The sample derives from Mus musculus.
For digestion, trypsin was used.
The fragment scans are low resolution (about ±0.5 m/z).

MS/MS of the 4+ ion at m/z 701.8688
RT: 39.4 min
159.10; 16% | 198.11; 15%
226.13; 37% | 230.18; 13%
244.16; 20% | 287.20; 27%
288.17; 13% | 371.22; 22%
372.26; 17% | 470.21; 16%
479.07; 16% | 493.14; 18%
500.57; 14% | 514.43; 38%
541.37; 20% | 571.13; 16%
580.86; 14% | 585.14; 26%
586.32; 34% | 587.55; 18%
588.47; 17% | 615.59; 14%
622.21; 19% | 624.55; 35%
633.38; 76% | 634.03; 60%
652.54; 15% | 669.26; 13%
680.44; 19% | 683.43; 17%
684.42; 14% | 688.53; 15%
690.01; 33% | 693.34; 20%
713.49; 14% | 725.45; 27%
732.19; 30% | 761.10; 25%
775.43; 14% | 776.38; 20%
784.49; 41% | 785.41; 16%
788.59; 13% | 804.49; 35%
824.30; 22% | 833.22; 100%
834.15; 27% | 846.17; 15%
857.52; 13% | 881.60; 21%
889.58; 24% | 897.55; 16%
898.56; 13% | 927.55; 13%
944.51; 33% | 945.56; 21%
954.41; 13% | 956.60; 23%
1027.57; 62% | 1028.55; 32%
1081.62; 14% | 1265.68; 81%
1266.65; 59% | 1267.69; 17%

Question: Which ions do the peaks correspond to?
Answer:
| m/z | ion |
|---|---|
| 371.22 | y3 +HSK |
| 586.32 | y5 +SQ |
| 857.52 | y8 +SAI |
| 944.51 | y9 +S |
| 1081.62 | y10 +H |
| 541.37 | y10^2 |
| 1265.68 | y12 +PS |
| 633.38 | y12^2 |
| 690.01 | y13^2 +L |
| 725.45 | y14^2 +A |
| 761.10 | y15^2 +A |
| 804.49 | y16^2 +S |
| 833.22 | y17^2 +G |
| 889.58 | y18^2 +L |
| 244.16 | b2 +DK |
| 956.60 | b9 |
| 479.07 | b9^2 |
| 1027.57 | b10 +A |
| 514.43 | b10^2 |
| 571.13 | b11^2 +L |
| 226.13 | b2-H2O |
| 945.56 | y9 13C |
| 1028.55 | b10 13C |
| 1266.65 | y12 13C |

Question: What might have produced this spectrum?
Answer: DKPKLSASEALGSAALPSHSSAISQHSK (99%)

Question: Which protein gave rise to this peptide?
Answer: Alpha-ketoglutarate dehydrogenase component 4 (Kgd4, Q9CQX8), residues 29 to 56.